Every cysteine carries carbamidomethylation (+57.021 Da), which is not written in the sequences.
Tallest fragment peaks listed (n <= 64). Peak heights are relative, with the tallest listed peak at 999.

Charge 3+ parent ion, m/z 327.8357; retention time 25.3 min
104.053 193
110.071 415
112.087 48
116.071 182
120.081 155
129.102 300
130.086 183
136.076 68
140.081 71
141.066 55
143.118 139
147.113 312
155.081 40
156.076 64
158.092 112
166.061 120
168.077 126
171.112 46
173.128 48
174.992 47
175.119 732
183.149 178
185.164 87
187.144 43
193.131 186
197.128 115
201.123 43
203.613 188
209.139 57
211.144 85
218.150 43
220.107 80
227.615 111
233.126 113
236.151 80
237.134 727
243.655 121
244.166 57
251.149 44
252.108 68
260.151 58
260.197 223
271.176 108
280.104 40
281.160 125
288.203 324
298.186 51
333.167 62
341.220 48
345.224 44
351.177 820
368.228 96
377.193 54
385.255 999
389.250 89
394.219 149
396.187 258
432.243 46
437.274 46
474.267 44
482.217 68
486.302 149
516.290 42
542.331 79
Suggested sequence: VHNMDPLR
Confidence: 0.99
Also possible: none
Modifications: none | Elemental formula: C41H68N14O12S | Bonds covered: 6 of 7 | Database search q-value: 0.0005 | Residues whose order the peaks leave open: V1-H2
Fragment assignments:
104.053 193 imm(M)
110.071 415 imm(H)
112.087 48 imm(R-NH3)
116.071 182 unassigned
120.081 155 unassigned
129.102 300 unassigned
130.086 183 unassigned
136.076 68 unassigned
140.081 71 unassigned
141.066 55 unassigned
143.118 139 unassigned
147.113 312 unassigned
155.081 40 unassigned
156.076 64 unassigned
158.092 112 y1-NH3
166.061 120 unassigned
168.077 126 unassigned
171.112 46 unassigned
173.128 48 unassigned
174.992 47 unassigned
175.119 732 y1
183.149 178 PL-CO internal
185.164 87 unassigned
187.144 43 unassigned
193.131 186 y3++
197.128 115 unassigned
201.123 43 unassigned
203.613 188 unassigned
209.139 57 a2
211.144 85 PL internal
218.150 43 unassigned
220.107 80 unassigned
227.615 111 unassigned
233.126 113 unassigned
236.151 80 unassigned
237.134 727 b2
243.655 121 unassigned
244.166 57 unassigned
251.149 44 unassigned
252.108 68 HN internal
260.151 58 unassigned
260.197 223 unassigned
271.176 108 y2-NH3
280.104 40 unassigned
281.160 125 unassigned
288.203 324 y2
298.186 51 unassigned
333.167 62 b3-H2O
341.220 48 unassigned
345.224 44 unassigned
351.177 820 b3
368.228 96 y3-NH3
377.193 54 unassigned
385.255 999 y3
389.250 89 unassigned
394.219 149 unassigned
396.187 258 unassigned
432.243 46 unassigned
437.274 46 unassigned
474.267 44 unassigned
482.217 68 b4
486.302 149 unassigned
516.290 42 unassigned
542.331 79 unassigned

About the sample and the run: Digested with trypsin. The instrument used was Q Exactive.